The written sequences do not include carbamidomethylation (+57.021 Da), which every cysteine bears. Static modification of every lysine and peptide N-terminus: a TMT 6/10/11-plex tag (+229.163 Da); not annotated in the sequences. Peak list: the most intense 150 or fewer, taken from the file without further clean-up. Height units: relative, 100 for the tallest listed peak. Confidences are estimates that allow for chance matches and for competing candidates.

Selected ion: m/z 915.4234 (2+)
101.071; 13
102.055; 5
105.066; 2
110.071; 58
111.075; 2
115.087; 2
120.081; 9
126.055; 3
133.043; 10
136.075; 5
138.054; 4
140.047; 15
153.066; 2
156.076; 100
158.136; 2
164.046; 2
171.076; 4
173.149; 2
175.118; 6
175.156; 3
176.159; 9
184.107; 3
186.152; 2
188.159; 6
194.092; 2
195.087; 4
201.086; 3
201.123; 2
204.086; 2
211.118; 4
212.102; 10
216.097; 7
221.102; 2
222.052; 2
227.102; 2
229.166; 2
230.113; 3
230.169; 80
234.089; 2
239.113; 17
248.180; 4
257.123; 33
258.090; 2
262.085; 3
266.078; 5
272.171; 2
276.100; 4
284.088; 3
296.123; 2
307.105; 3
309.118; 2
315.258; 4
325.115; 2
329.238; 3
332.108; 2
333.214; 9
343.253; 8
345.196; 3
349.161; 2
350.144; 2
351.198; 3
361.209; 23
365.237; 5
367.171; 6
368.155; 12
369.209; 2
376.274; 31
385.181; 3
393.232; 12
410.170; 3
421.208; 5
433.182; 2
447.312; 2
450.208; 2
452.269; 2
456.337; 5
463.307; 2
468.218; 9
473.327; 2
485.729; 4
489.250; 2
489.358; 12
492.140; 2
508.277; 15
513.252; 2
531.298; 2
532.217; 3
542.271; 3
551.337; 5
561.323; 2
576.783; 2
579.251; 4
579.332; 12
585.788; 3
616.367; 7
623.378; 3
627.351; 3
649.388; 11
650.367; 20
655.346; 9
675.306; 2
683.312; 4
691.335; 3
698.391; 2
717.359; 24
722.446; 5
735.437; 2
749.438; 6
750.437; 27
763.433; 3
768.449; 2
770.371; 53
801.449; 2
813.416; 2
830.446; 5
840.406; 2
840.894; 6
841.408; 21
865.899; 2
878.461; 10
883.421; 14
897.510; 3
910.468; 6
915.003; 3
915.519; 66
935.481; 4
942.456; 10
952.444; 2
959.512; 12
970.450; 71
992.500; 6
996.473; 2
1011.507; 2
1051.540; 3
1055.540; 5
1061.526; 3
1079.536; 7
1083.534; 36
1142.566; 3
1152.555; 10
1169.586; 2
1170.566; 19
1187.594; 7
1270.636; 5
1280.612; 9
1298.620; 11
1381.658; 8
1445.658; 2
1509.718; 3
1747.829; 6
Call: MFFDAELSQM[Oxidation]QTH, 99%
Modified residues: oxidation on M10
Theoretical neutral mass: 1828.8327 Da
Intensity explained: 57%
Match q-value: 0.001
From protein: Keratin, type II cytoskeletal 5 (KRT5, P13647)
Protein's organism: Homo sapiens
Precursor neutral mass: 1828.832 Da
Matched peaks: 156.076: y1+, 257.123: y2+, 385.181: y3+, 532.217: y4+, 361.209: b1+, 508.277: b2+, 655.346: b3+, 770.371: b4+, 841.408: b5+, 970.450: b6+, 1083.534: b7+, 1170.566: b8+, 1298.620: b9+, 1445.658: b10+, 239.113: y2-H2O+, 367.171: y3-H2O+, 368.155: y3-NH3+, 468.218: y4-CH4SO+, 683.312: y6-CH4SO+, 996.473: y9-CH4SO+, 579.251: y10-H2O++, 952.444: b6-H2O+, 1152.555: b8-H2O+, 1280.612: b9-H2O+, 1381.658: b10-CH4SO+, 1509.718: b11-CH4SO+, 333.214: a1+, 627.351: a3+, 813.416: a5+, 942.456: a6+, 1055.540: a7+, 1142.566: a8+, 1270.636: a9+, 883.421: p-CH4SO++, 201.086: int AE, 201.123: int LS, 212.102: int QT-H2O, 216.097: int SQ, 230.113: int QT, 276.100: int QM[Oxidation], 410.170: int FFD, 101.071: imm(Q), 102.055: imm(E), 110.071: imm(H), 120.081: imm(F), 230.169: whole tag, 111.075: imm(H) isotope

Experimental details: Sample origin: Nematostella vectensis. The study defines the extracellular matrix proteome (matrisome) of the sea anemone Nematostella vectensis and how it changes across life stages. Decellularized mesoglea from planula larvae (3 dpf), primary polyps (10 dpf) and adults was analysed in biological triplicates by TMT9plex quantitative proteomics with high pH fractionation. Recorded for this sample: material: decellularized mesoglea (extracellular matrix). The protein sample was treated with trypsin for digestion. Analysis was carried out on Q Exactive.